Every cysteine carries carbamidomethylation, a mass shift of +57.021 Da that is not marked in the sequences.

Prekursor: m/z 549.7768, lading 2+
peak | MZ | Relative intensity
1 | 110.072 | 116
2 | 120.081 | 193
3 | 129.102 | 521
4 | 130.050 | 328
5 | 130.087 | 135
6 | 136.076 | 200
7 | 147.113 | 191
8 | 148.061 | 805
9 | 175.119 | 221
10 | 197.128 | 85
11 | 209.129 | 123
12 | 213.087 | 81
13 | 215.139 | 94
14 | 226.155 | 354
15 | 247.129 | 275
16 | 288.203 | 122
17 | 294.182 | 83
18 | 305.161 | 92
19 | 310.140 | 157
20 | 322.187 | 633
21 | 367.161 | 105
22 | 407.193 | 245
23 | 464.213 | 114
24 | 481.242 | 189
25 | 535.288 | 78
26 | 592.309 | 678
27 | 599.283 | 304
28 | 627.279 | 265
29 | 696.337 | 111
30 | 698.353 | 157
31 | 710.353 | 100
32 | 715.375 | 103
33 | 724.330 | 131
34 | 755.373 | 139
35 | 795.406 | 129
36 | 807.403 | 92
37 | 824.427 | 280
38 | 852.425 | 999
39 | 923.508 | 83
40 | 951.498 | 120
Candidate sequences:
1) KPPPDGPYVE 99%
Modifications: none | Cleavages seen: 5 of 9 | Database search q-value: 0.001 | Protein's organism: Mus musculus | Precursor neutral mass: 1097.539 Da
Fragment annotation:
130.050	y1-H2O
136.076	imm Y
148.061	y1
209.129	b2-NH3
213.087	internal PD
226.155	b2
247.129	y2
310.140	internal PPD
367.161	internal PPDG
407.193	internal PPPD
464.213	internal PPPDG
535.288	b5
592.309	b6
627.279	internal PPDGPY
824.427	a8
852.425	b8
951.498	b9

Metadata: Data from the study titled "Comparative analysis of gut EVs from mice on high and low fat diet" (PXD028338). Biological source: Mus musculus. Conditions of this sample: material: small intestine-derived extracellular vesicles; treatment: high-fat diet; extract: ultracentrifugation and sucrose cushion EV pellet. The protease used was trypsin. These spectra were measured on Q Exactive HF.